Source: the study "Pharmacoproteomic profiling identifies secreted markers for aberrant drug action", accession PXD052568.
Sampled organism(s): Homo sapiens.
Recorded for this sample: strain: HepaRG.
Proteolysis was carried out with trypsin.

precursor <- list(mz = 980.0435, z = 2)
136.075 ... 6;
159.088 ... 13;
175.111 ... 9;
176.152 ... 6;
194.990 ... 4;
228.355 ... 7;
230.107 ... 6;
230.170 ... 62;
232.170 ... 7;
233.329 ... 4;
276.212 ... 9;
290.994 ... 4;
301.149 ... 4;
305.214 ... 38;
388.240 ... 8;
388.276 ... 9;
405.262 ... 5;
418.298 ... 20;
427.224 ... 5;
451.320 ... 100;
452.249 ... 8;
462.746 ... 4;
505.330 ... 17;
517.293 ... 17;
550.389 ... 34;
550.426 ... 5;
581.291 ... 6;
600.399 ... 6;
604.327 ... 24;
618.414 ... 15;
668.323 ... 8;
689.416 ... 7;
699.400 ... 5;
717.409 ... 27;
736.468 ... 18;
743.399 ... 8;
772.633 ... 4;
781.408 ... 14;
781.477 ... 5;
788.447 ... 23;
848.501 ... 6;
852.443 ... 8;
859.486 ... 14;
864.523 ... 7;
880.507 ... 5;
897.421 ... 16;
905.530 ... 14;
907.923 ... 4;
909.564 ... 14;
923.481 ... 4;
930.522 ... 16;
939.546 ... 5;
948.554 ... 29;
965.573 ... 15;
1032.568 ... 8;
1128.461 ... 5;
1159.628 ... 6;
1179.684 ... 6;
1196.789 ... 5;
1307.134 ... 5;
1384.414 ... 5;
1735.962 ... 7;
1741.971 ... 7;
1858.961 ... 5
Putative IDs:
  (+304.21)-M(+15.99)ESIAAATQWVK(+304.21) 0.99
Mods: a TMTpro tag on the N-terminus, oxidation on M1 and a TMTpro tag on K12
Mass error: -3.5 ppm
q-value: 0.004
Protein's organism: Homo sapiens
Neutral mass: 1958.072 Da
Peak annotations: 301.149 int ATQ, 305.214 intact tag, 451.320 y1, 452.249 b1, 517.293 b2-CH4SO, 550.389 y2, 581.291 b2, 604.327 b3-CH4SO, 668.323 b3, 717.409 b4-CH4SO, 736.468 y3, 781.408 b4, 788.447 b5-CH4SO, 852.443 b5, 859.486 b6-CH4SO, 864.523 y4, 923.481 b6, 930.522 b7-CH4SO, 948.554 y5-NH3, 965.573 y5, 1159.628 b9-CH4SO